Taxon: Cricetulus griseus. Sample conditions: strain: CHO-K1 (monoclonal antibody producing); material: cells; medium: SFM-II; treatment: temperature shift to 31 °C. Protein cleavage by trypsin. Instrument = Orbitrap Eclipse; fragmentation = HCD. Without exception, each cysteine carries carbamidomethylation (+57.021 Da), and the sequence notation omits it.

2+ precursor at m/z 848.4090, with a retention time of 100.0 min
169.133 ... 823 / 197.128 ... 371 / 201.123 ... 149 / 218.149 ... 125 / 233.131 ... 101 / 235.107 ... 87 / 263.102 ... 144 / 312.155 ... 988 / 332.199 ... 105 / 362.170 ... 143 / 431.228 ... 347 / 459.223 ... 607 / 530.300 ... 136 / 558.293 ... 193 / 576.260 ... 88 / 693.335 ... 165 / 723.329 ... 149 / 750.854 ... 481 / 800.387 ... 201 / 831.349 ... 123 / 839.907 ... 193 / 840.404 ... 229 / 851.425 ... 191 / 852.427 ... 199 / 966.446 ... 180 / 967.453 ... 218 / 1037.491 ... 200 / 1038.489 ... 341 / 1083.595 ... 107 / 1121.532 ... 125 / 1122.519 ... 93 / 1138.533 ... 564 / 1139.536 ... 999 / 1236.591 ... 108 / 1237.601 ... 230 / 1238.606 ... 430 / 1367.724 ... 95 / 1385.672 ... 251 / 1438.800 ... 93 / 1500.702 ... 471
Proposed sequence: PVDFVTADKFDENAK
Confidence in the match: secure, 99%
Modified residues: none | Elemental formula: C76H114N18O26 | Theoretical neutral mass: 1694.8152 Da | Precursor mass error: -6.9 ppm | Share of listed intensity explained: 59% | Observed mass: 1694.803 Da | Order taken from the database: P1-V2, D11-N13, A14-K15
Annotation: a2 (169.133); b2 (197.128); y2-NH3 (201.123); y2 (218.149); int(DF-CO) (235.107); int(DF) (263.102); b3 (312.155); int(VDF) (362.170); a4 (431.228); b4 (459.223); b5 (558.293); y5 (576.260); y6 (723.329); prec-NH3^2 (839.907); prec-NH3^2 13C (840.404); y7 (851.425); y7 13C (852.427); y8 (966.446); y8 13C (967.453); y9 (1037.491); y10 (1138.533); y11 (1237.601)